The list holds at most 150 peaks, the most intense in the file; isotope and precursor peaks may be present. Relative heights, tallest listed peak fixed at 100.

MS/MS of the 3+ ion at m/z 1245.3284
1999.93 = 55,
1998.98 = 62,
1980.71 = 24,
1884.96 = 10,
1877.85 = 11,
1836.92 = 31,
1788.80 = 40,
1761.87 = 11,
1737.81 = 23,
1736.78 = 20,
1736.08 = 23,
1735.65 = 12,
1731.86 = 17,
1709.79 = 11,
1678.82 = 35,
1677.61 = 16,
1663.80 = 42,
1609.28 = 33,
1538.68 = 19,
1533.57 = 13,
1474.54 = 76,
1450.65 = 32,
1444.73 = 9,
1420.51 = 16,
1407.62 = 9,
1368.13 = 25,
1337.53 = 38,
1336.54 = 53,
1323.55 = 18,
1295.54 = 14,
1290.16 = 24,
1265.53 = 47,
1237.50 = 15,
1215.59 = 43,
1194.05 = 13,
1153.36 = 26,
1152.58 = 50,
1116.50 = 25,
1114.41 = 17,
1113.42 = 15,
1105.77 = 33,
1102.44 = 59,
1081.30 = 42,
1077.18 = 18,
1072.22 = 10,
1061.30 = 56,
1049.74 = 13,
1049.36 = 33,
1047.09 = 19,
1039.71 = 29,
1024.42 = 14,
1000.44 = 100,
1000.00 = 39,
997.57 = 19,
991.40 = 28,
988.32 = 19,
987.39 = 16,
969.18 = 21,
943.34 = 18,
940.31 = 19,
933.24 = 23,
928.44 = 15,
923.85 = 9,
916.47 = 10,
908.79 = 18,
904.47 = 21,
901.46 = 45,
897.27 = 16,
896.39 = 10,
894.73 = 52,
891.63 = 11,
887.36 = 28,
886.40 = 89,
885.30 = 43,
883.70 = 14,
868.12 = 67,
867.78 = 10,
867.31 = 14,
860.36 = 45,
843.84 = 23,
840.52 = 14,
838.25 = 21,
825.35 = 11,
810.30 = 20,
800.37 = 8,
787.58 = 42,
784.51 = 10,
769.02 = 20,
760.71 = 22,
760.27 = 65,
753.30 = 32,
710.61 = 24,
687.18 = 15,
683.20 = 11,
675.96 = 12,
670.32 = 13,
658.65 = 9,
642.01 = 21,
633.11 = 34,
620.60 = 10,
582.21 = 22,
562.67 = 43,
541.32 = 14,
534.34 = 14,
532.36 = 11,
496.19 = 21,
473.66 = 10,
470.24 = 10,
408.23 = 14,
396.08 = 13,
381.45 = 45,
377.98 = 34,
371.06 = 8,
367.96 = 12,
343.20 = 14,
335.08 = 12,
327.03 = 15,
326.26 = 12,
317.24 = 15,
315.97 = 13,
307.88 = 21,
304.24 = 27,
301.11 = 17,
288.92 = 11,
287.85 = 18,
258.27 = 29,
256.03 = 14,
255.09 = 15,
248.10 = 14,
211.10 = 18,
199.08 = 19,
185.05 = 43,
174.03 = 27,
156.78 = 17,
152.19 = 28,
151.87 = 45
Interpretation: LVLDANRGGGAGALANSVVPIGGTEQTLDTPSAVQSGIK, 0.90
Backbone bonds with an ion: 21 of 38 | Precursor neutral mass: 3732.963 Da
Ion assignments:
y3+ 317.24
y9+ 886.40
y10+ 987.39
y11+ 1102.44
y12+ 1215.59
y14+ 1444.73
y15++ 787.58
y17+ 1731.86
y18+ 1788.80
y20+ 1998.98
y20++ 1000.44
y21++ 1049.36
y37++ 1761.87
b3+ 326.26
b9+ 896.39
b11+ 1024.42
b12++ 541.32
b13+ 1152.58
b14+ 1265.53
b15+ 1336.54
b16+ 1450.65
b24++ 1081.30
b36++ 1709.79
b37++ 1737.81
a2+ 185.05
y5+ or b12-H2O++ 532.36
y9+ isotope 887.36
b15+ isotope 1337.53
y20+ isotope 1999.93

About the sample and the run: Sample origin: Cupriavidus necator H16. Recorded for this sample: strain: H16 (ATCC 17699); material: cell pellet; medium: defined minimal medium DSM 55 modified. The sample was digested using trypsin. Data acquired on Orbitrap Fusion Lumos. Expect fragment mass errors of up to 0.5 m/z.